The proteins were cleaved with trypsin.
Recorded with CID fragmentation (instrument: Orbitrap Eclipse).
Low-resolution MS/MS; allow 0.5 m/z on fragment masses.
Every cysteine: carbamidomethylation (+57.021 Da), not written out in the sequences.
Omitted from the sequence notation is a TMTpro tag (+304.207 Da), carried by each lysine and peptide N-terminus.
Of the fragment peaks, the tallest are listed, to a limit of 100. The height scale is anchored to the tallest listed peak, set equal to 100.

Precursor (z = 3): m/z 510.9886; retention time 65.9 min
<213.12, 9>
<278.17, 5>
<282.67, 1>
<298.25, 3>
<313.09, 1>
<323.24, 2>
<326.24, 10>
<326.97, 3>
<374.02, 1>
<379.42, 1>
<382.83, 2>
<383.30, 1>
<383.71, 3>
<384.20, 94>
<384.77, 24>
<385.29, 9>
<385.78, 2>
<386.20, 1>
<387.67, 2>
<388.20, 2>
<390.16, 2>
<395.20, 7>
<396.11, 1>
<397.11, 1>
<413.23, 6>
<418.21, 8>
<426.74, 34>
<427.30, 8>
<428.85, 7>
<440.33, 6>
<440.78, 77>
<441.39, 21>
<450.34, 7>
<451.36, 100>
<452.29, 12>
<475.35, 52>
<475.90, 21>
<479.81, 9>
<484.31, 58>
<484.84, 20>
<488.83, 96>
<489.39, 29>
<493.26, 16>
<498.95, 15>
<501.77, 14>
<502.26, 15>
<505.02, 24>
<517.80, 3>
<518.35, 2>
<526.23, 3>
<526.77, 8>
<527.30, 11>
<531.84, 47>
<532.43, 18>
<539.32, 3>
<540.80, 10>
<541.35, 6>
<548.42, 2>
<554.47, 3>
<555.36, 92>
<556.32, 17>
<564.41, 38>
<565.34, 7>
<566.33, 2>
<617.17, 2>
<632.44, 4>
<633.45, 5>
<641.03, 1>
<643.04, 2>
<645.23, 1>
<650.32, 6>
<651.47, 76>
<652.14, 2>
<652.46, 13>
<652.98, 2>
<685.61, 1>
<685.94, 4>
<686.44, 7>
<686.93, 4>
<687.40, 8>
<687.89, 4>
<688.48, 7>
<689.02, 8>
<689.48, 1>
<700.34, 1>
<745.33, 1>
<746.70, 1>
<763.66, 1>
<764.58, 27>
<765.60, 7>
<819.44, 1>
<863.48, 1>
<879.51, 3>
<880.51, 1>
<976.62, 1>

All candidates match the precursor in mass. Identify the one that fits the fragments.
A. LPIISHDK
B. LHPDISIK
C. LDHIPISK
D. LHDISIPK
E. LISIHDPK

B.

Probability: 99%
Matched peaks: 278.17 is b2++ | 326.24 is y3++ | 382.83 is y4++ | 384.20 is b4++ | 418.21 is b1+ | 440.33 is y5++ | 451.36 is y1+ | 452.29 is y1+ iso1 | 475.35 is b6-H2O++ | 479.81 is y6-H2O++ | 484.31 is b6++ | 488.83 is y6++ | 505.02 is parent-H2O+++ | 527.30 is a2+ | 531.84 is b7-H2O++ | 540.80 is b7++ | 555.36 is b2+ | 556.32 is b2+ iso1 | 564.41 is y2+ | 565.34 is y2+ iso1 | 633.45 is y3-H2O+ | 651.47 is y3+ | 764.58 is y4+ | 765.60 is y4+ iso1 | 879.51 is y5+